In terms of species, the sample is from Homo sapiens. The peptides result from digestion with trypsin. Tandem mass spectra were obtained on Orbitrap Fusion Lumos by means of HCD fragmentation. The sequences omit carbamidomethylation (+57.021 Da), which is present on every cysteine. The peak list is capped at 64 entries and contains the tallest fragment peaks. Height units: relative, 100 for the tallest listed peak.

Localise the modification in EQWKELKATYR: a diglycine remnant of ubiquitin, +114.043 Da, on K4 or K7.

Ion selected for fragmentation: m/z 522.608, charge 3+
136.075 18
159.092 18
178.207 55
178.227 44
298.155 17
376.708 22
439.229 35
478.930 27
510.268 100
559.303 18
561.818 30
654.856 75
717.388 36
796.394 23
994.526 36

Looking at y5²⁺ at 376.708 and y7 at 994.526, the match is with K7, not with K4. site: K7 | peptide: EQWKELK(gg)ATYR.

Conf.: 99%
Annotation:
imm Y: 136.08
imm W: 159.09
y5²⁺: 376.71
y3: 439.23
y4: 510.27
y8²⁺: 561.82
y9²⁺: 654.86
b6-H2O: 796.39
y7: 994.53